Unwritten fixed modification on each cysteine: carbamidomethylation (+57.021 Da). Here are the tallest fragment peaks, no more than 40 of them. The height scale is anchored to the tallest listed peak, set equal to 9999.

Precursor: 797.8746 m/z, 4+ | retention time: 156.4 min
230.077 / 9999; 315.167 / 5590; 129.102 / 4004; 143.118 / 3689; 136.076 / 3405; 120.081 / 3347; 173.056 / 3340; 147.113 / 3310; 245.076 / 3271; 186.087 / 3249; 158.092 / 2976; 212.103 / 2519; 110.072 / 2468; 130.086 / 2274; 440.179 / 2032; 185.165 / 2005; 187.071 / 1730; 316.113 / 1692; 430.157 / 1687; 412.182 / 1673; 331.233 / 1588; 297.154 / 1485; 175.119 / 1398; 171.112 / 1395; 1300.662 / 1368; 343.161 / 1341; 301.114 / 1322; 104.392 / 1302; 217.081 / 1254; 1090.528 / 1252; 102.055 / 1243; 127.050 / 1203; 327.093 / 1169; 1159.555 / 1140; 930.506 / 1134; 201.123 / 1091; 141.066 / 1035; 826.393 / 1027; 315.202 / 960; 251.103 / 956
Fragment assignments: 147.113 y1; 331.233 y3; 1090.528 y10; 1300.662 y12; 1159.555 y22++; 173.056 b2; 230.077 b3; 343.161 b4; 129.102 y1-H2O; 130.086 y1-NH3; 440.179 b5-NH3; 315.167 a4; 301.114 internal NAD; 316.113 internal ADE; 430.157 internal NADE; 102.055 immonium E; 110.072 immonium H; 136.076 immonium Y
Call: N(deam)GGINADEVSYVNAHGTSTPLGDKNETDALK 85% or none of these 15%
Modifications: deamidation on N1; Chemical formula: C133H210N38O53; Theoretical neutral mass: 3187.4905 Da; Matched intensity: 55%; Backbone bonds with an ion: 8 of 30; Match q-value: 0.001; Protein's organism: Bordetella bronchiseptica

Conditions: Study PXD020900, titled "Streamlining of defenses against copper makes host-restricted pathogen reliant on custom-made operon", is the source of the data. Material from Bordetella bronchiseptica was analysed. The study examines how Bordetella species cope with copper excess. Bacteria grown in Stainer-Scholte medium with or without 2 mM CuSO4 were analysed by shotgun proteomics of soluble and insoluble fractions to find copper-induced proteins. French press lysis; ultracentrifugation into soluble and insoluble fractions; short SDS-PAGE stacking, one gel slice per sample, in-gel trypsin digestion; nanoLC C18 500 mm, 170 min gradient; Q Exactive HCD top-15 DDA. Conditions of this sample: material: cells; medium: Stainer-Scholte medium. Proteins were digested with trypsin. Measured on Q Exactive.